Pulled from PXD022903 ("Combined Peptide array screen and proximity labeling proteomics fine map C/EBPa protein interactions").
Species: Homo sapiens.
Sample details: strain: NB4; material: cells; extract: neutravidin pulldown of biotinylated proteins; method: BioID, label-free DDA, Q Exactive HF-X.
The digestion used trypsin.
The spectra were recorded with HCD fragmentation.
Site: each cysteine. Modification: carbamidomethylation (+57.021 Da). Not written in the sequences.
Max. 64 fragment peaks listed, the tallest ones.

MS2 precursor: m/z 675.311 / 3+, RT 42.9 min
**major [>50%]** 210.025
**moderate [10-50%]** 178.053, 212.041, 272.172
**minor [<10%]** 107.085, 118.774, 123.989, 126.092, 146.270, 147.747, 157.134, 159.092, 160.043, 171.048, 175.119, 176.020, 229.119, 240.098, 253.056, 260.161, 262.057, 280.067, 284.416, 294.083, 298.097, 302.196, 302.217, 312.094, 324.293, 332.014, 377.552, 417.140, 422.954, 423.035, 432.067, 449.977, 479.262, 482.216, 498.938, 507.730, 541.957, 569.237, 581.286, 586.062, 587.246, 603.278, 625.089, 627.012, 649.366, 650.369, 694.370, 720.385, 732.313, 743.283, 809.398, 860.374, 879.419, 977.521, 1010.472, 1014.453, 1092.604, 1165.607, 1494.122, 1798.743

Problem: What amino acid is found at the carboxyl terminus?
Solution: Arginine, R.

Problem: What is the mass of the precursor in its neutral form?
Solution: M = (m/z − 1.00728) × 3 = 2022.911 Da.

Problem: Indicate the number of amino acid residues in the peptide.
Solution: A total of 18 residues.

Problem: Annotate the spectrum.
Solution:
272.172 y_2
581.286 b_5
1014.453 y_9
298.097 b_2
175.119 y_1
694.370 b_6
732.313 y_6
809.398 b_7
603.278 y_5
507.730 y_9^2
1010.472 b_9
860.374 y_7
482.216 b_4

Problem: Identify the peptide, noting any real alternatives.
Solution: HCIAVIDSNPGQEESDPR (99%)

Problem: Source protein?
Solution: Sentrin-specific protease 6 (SENP6, Q9GZR1), residues 832 to 849.

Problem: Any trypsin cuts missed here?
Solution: No site was missed.

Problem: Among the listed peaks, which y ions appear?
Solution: y1, y2, y5, y6, y7 and y9.